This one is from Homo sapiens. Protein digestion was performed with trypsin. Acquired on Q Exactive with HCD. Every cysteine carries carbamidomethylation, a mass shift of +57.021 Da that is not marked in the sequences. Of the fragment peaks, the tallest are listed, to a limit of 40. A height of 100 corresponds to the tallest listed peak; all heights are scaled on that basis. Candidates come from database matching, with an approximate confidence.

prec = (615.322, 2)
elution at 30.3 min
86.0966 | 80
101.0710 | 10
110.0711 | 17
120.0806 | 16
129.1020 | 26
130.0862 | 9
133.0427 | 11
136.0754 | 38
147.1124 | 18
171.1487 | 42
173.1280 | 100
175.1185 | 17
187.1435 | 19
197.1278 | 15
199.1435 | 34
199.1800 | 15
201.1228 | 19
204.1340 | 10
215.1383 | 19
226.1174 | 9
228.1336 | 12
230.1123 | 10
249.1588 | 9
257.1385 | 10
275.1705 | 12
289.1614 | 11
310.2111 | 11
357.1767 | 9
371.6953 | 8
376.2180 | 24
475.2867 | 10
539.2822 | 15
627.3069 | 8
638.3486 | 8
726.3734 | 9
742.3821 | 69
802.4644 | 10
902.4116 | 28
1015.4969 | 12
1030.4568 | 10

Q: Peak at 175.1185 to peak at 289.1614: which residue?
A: They sit 114.0429 apart, and that matches asparagine (N) (residue mass 114.0429).

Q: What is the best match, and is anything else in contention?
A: LTICPQVENR
Assignment confidence: 99%
Other contenders: -

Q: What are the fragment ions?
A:
m/z 86.0966: imm. L/I
m/z 101.0710: imm. Q
m/z 133.0427: imm. C(cam)
m/z 175.1185: y(1)
m/z 187.1435: a(2)
m/z 197.1278: b(2)-H2O
m/z 215.1383: b(2)
m/z 289.1614: y(2)
m/z 310.2111: b(3)-H2O
m/z 357.1767: internal-QVE
m/z 371.6953: y(6)(2+)
m/z 742.3821: y(6)
m/z 902.4116: y(7)
m/z 1015.4969: y(8)

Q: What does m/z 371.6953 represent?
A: The peak at m/z 371.6953 belongs to y(6)(2+), i.e. the last 6 residues (PQVENR), charge 2+.

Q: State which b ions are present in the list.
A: b2.

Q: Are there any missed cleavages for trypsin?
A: No.

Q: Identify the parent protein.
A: Protein-arginine deiminase type-1 (PADI1, Q9ULC6), residues 336 to 345.